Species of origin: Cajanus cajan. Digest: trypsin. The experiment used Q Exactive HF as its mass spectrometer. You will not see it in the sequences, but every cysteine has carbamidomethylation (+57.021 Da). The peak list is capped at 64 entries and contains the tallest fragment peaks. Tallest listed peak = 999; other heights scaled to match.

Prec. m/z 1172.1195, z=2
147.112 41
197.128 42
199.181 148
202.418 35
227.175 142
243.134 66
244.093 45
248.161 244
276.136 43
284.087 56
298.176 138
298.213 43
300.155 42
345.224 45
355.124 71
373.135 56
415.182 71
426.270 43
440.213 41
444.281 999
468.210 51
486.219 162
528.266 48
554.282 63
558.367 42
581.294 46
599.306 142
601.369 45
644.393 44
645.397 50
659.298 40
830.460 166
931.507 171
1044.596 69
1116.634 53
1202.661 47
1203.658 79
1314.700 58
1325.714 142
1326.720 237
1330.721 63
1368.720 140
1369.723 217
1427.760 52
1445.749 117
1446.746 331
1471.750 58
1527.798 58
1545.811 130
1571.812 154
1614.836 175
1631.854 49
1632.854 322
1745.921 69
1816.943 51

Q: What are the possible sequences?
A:
- LLEGDALSVDQSALTGESLPVTK - high

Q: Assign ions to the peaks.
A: y1 147.112, internal PV 197.128, a2 199.181, b2 227.175, internal LE 243.134, internal DQ 244.093, y2 248.161, internal SLP 298.176, internal LEG 300.155, internal EGDA 373.135, internal LEGD 415.182, y4-H2O 426.270, y4 444.281, b5 528.266, b6-H2O 581.294, b6 599.306, y6 644.393, y8 830.460, y9 931.507, y10 1044.596, y12 1202.661, y13 1330.721, y14 1445.749, y15-NH3 1527.798, y16-NH3 1614.836, y16 1631.854

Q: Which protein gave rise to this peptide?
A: Plasma membrane ATPase (KK1_003481, A0A151SR02), residues 170 to 192.